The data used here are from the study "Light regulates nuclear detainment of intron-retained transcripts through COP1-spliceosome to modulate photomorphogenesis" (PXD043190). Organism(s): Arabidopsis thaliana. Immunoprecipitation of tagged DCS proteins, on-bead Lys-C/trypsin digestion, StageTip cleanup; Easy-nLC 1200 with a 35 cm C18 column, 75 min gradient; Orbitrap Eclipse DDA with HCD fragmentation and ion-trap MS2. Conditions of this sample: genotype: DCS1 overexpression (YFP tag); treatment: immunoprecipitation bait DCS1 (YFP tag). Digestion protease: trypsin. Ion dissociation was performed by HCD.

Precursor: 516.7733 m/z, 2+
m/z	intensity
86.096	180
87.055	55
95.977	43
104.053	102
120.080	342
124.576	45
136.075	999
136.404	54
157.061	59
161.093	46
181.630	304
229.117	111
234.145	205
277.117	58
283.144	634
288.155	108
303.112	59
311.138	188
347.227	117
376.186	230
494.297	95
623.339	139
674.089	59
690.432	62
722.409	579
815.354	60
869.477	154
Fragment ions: 234.145 is y2, 347.227 is y3, 494.297 is y4, 623.339 is y5, 722.409 is y6, 869.477 is y7, 311.138 is b2, 283.144 is a2, 229.117 is VE internal, 277.117 is EF internal, 376.186 is FVE internal, 86.096 is Imm-L/I, 120.080 is Imm-F, 136.075 is Imm-Y
Best match: YFVEFISK
Posterior probability: 99%
Theoretical neutral mass: 1031.5328 Da; Intensity explained: 79%; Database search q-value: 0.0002; Precursor neutral mass: 1031.532 Da; Stretches of unproven order: S7-K8